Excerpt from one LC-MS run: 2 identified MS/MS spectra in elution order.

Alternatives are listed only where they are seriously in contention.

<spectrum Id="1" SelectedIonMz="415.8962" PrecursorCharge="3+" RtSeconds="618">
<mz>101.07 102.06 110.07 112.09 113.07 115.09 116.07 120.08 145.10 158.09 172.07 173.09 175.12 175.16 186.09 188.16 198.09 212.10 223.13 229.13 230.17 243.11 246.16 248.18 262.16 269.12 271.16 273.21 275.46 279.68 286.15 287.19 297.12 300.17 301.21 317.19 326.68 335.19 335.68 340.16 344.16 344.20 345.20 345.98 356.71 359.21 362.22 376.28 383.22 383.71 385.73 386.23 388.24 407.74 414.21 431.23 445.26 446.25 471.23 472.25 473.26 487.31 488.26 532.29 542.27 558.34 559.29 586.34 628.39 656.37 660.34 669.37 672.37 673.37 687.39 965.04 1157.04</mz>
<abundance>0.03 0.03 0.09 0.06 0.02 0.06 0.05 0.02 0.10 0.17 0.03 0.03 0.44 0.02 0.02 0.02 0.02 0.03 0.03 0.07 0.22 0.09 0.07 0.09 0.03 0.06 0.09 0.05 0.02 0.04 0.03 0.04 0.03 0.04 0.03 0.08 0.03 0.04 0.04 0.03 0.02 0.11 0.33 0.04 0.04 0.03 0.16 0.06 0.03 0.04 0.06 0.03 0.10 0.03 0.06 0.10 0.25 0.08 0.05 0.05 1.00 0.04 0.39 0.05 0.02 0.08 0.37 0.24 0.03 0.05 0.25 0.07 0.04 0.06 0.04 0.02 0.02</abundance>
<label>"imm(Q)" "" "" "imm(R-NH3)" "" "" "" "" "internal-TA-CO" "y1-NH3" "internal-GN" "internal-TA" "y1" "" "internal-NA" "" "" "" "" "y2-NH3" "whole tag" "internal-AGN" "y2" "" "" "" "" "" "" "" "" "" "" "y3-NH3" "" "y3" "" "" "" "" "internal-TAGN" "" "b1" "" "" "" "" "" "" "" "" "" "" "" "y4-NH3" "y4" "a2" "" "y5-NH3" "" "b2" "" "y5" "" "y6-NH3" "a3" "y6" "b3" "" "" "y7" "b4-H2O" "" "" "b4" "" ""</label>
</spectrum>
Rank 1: [+229.1629]-DQITAGNAAR (near certain, 99%)
Molecular formula: C48[13C]4H89N16[15N]O18
Monoisotopic mass: 1244.6676 Da
Bond coverage: 9 of 9
Measured neutral mass: 1244.667 Da
Residues the ladder does not order: none

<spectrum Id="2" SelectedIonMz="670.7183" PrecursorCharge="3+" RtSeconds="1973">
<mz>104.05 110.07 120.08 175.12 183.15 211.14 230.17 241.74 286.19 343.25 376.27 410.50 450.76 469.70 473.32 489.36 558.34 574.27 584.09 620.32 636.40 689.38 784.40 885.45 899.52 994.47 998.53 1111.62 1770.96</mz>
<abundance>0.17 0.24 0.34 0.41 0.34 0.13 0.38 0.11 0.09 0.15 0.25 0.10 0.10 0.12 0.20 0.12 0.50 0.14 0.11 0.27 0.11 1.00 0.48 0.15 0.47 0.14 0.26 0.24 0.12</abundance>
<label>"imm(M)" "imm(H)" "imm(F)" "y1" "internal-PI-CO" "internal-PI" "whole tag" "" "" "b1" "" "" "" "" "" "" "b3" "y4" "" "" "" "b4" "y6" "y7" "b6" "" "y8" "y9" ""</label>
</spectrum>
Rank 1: [+229.1629]-ISQMPIILTPLHFDR (near certain, 99%)
Molecular formula: C90[13C]4H153N22[15N]O23S
Monoisotopic mass: 2009.1335 Da
Bond coverage: 9 of 14
Measured neutral mass: 2009.133 Da
Residues the ladder does not order: S2-Q3, P5-I6, P10-L11, H12-D14

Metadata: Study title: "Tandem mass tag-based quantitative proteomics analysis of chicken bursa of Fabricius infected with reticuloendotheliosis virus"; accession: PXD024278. Biological source: Gallus gallus. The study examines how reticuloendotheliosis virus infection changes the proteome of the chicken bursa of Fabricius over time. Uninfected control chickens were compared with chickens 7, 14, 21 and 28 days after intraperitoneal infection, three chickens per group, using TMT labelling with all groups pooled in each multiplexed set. Experimental condition: strain: specific-pathogen-free chicken; material: bursa of Fabricius; fraction: 8. The peptides result from digestion with trypsin. Spectra from Q Exactive Plus, fragmentation method HCD.